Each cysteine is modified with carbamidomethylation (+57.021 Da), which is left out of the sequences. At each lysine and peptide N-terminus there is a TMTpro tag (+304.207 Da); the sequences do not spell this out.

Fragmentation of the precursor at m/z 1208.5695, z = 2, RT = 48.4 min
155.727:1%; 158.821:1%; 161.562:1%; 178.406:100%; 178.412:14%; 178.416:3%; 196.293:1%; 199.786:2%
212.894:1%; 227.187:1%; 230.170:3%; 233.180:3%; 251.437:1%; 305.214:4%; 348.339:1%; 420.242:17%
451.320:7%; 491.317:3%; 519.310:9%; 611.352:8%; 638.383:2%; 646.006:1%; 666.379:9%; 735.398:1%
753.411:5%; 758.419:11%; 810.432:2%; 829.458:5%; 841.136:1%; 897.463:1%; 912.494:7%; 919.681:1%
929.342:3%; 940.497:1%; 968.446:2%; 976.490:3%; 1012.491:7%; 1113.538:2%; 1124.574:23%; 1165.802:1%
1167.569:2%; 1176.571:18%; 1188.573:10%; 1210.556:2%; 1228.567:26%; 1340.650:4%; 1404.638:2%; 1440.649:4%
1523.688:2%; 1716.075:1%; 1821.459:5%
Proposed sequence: DVFSGSDTDPDM[Oxidation]AFCK
Chance of being right: 99%
Modified residues: oxidation on M12 | Chemical formula: C91[13C]14H160N20[15N]4O36S2 | Calculated monoisotopic mass: 2415.1220 Da | Mass error: +1.0 ppm | Intensity explained: 56% | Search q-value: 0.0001 | Organism: Homo sapiens
Peak labels: 451.320 is y_1; 611.352 is y_2; 758.419 is y_3; 829.458 is y_4; 976.490 is y_5; 1188.573 is y_7; 1404.638 is y_9; 420.242 is b_1; 519.310 is b_2; 666.379 is b_3; 753.411 is b_4; 810.432 is b_5; 897.463 is b_6; 1012.491 is b_7; 1113.538 is b_8; 1228.567 is b_9; 1440.649 is b_11; 912.494 is y_5-CH4SO; 1124.574 is y_7-CH4SO; 1340.650 is y_9-CH4SO; 735.398 is b_4-H2O; 1210.556 is b_9-H2O; 1523.688 is b_12-CH4SO; 491.317 is a_2; 638.383 is a_3; 1176.571 is precursor-CH4SO++; 305.214 is intact tag

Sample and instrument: This sample is of Homo sapiens origin. The protease here was trypsin. Acquisition details: instrument Orbitrap Fusion Lumos, fragmentation HCD.